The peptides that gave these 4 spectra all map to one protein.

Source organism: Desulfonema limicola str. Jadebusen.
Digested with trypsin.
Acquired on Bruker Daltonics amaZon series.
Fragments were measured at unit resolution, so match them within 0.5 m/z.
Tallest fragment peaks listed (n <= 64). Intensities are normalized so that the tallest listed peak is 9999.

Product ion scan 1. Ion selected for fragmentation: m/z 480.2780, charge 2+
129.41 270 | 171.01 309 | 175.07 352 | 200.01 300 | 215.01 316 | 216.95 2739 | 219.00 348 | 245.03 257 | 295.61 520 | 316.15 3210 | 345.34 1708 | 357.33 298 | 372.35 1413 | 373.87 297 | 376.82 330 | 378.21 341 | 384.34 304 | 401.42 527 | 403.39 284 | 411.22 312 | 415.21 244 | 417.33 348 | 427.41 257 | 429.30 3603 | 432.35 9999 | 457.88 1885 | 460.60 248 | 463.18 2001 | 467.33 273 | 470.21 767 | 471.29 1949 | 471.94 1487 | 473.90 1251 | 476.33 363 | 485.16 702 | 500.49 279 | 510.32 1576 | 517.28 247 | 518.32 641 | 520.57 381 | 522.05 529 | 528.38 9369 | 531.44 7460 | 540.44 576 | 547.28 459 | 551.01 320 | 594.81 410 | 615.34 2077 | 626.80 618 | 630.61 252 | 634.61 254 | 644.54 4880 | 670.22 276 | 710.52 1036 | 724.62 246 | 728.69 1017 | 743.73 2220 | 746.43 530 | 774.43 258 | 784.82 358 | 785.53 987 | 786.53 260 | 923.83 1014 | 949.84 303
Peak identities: {"175.07": "y1", "345.34": "y3", "432.35": "y4", "216.95": "y4^2", "531.44": "y5", "644.54": "y6", "743.73": "y7", "372.35": "y7^2", "316.15": "b3", "429.30": "b4", "528.38": "b5", "615.34": "b6", "728.69": "b7", "785.53": "b8", "411.22": "b4-18", "510.32": "b5-18", "710.52": "b7-18", "471.29": "precursor-18^2", "786.53": "b8 13C"}
Sequence: SEVLVSIGR
Assignment confidence: 99%
Next best: none close

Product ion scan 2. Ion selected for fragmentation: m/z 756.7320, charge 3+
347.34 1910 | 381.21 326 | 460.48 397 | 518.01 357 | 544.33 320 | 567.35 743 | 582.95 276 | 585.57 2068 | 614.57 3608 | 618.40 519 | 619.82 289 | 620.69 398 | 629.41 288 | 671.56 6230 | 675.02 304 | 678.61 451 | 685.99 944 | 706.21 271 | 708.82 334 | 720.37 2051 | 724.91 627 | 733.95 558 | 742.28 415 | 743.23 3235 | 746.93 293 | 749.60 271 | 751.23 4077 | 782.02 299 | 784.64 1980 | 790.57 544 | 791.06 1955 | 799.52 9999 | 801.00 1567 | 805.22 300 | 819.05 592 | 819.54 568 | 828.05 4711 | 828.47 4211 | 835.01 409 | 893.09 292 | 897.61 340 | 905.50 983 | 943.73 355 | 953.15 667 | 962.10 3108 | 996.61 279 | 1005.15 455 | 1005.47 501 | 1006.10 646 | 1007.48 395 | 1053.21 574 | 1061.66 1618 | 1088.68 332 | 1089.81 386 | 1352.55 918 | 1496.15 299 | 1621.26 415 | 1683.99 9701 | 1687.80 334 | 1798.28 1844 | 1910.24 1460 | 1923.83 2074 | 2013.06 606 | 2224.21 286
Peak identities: {"347.34": "y3", "460.48": "y4", "614.57": "y6", "671.56": "y7", "784.64": "y8", "544.33": "y11^2", "1683.99": "y16", "1910.24": "y18", "1006.10": "y19^2", "585.57": "b6", "518.01": "b10^2", "619.82": "b12^2", "743.23": "b14^2", "799.52": "b15^2", "828.05": "b16^2", "1005.15": "b20^2", "1061.66": "b21^2", "733.95": "b14-18^2", "790.57": "b15-18^2", "819.05": "b16-18^2", "751.23": "precursor-18^3"}
Sequence: GSITLIPHNTFGMDLGPGLSIK
Assignment confidence: 99%
Next best: none close

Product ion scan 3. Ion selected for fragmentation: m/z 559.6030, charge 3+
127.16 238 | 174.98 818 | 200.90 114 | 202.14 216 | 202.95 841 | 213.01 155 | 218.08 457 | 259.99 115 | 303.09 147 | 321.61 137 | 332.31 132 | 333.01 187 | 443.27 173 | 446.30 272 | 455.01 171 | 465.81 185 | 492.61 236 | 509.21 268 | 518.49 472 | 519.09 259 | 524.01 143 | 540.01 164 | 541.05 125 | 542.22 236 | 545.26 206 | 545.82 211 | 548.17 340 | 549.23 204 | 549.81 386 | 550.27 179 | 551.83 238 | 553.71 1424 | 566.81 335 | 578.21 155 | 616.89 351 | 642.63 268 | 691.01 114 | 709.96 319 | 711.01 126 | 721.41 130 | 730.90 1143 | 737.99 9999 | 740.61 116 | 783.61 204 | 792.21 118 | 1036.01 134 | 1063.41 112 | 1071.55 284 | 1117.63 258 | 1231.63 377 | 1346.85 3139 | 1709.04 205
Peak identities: {"218.08": "y2", "642.63": "y6", "1231.63": "y11", "1346.85": "y12", "737.99": "y14^2", "492.61": "y14^3", "202.95": "b2", "446.30": "b5", "518.49": "b10^2", "509.21": "b10-18^2", "174.98": "a2", "553.71": "precursor-18^3"}
Sequence: AMGADVSC[Carbamidomethyl]SRPIVDAK
Assignment confidence: 99%
Next best: none close

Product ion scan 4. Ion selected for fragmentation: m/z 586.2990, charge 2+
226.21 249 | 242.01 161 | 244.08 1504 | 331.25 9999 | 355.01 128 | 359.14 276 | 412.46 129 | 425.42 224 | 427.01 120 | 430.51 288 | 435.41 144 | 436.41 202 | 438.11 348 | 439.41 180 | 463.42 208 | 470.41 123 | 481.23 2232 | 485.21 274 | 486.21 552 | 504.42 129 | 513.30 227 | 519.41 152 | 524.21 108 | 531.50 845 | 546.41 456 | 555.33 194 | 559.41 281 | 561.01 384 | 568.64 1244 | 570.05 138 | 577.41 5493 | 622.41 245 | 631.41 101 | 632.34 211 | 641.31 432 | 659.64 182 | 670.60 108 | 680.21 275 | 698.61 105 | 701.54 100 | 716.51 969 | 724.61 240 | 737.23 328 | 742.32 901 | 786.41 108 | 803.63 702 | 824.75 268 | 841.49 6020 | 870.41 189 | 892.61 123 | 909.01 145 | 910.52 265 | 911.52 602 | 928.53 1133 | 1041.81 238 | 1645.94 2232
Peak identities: {"244.08": "y2", "331.25": "y3", "430.51": "y4", "531.50": "y5", "716.51": "y7", "359.14": "y7^2", "803.63": "y8", "481.23": "y10^2", "742.32": "b8", "841.49": "b9", "928.53": "b10", "226.21": "y2-18", "438.11": "b5-18", "910.52": "b10-18", "911.52": "b10-17", "485.21": "a6", "577.41": "precursor-18^2"}
Sequence: [Gln->pyro-Glu]-QVGTSGQTVSPK
Assignment confidence: 99%
Next best: none close

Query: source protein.
Electron transfer flavoprotein, subunit alpha (etfA1, A0A975B9G1).

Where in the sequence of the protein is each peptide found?
GSITLIPHNTFGMDLGPGLSIK (85-106), SEVLVSIGR (202-210), AMGADVSCSRPIVDAK (227-242), QVGTSGQTVSPK (249-260).

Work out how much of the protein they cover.
59 of 319 residues, which is 18%.